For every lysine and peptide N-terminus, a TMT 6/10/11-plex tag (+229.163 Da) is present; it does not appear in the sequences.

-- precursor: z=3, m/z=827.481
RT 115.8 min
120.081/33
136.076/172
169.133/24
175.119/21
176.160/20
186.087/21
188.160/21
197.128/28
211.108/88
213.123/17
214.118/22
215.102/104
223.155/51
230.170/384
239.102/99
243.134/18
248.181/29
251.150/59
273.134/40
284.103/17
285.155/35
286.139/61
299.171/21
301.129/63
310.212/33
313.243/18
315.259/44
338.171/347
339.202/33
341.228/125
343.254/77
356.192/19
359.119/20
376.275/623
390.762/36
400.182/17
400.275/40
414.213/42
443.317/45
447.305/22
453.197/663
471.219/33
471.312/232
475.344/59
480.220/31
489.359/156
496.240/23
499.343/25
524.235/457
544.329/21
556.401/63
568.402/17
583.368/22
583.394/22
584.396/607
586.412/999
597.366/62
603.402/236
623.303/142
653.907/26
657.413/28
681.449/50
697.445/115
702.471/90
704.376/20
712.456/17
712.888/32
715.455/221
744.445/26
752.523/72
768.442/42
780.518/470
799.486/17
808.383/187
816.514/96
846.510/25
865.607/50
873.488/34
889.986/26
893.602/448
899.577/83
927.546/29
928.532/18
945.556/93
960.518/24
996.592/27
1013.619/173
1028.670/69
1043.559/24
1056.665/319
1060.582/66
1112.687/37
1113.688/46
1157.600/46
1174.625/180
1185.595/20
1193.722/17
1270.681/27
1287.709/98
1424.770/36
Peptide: LGALPVLYHLNDENVNLK
Chance of being right: 99%
Modifications: only the fixed ones; Chemical formula: C108[13C]8H188N26[15N]2O31; Intensity explained: 54%; Cleavages seen: 17 of 17; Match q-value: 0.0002; Organism: Drosophila melanogaster; Observed mass: 2479.421 Da; Order not fixed by the main ion series: none
Marked peaks:
m/z 136.08: imm. Y
m/z 169.13: int. PV-CO
m/z 197.13: int. PV
m/z 214.12: int. NV
m/z 223.16: int. HL-CO
m/z 230.17: tag ion
m/z 251.15: int. HL
m/z 273.13: int. YH-CO
m/z 301.13: int. YH
m/z 310.21: int. LPV
m/z 315.26: a1
m/z 339.20: int. GALP
m/z 343.25: b1
m/z 359.12: int. NDE
m/z 376.28: y1
m/z 400.28: b2
m/z 414.21: int. LYH
m/z 443.32: a3
m/z 471.31: b3
m/z 480.22: int. HLND
m/z 489.36: y2
m/z 556.40: a4
m/z 584.40: b4
m/z 597.37: b9 2+
m/z 603.40: y3
m/z 653.91: b10 2+
m/z 681.45: b5
m/z 702.47: y4
m/z 704.38: y10-NH3 2+
m/z 712.89: y10 2+
m/z 752.52: a6
m/z 768.44: b12 2+
m/z 780.52: b6
m/z 799.49: y5-NH3
m/z 816.51: y5
m/z 865.61: a7
m/z 889.99: b14 2+
m/z 893.60: b7
m/z 927.55: y6-H2O
m/z 928.53: y6-NH3
m/z 945.56: y6
m/z 1028.67: a8
m/z 1043.56: y7-NH3
m/z 1056.67: b8
m/z 1060.58: y7
m/z 1157.60: y8-NH3
m/z 1174.63: y8
m/z 1193.72: b9
m/z 1270.68: y9-NH3
m/z 1287.71: y9
m/z 1424.77: y10

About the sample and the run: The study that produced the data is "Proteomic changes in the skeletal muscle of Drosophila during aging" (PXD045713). The biological source of the sample is Drosophila melanogaster. Digest: trypsin. Instrument used: Orbitrap Fusion. Fragmentation used: HCD.